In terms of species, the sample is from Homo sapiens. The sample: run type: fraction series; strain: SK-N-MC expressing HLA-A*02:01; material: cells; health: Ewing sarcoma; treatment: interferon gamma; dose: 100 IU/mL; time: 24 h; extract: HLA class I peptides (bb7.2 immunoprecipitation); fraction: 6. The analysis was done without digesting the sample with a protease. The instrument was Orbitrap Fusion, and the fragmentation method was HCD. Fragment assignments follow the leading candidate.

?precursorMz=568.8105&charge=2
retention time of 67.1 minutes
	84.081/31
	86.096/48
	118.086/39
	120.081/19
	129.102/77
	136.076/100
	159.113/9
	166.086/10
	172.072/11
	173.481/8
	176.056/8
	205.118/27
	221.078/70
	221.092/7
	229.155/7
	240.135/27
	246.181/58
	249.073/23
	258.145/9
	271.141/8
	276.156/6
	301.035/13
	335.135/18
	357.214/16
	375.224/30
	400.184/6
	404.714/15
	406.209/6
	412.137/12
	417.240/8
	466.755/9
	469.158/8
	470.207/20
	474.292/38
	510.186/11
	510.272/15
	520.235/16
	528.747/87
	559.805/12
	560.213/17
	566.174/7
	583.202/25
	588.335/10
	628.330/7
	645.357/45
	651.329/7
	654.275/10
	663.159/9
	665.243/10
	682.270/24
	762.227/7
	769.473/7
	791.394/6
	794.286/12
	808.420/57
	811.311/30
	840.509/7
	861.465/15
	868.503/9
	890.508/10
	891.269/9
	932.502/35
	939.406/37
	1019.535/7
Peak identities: y1 +V at 118.09, y2 +S at 205.12, y3 +A at 276.16, y8 at 890.51, b5 at 651.33, b7 +PL at 861.47, b8 +A at 932.50, b8 2+ at 466.76, b9 +S at 1019.54, b9 2+ at 510.27, y3-H2O at 258.15, b8-CH4SO at 868.50, precursor-H2O 2+ at 559.81, Imm-L/I at 86.10, Imm-F at 120.08
Top candidate: VM(+15.99)FRTPLASV
Conf.: firm, 99%
Modifications: oxidation on M2; Chemical formula: C51H85N13O14S; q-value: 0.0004; Source protein: F-box only protein 5 (FBXO5, Q9UKT4); Residues: 319-328; Measured neutral mass: 1135.606 Da; Residues whose order the peaks leave open: V1-M2, F3-T5, P6-L7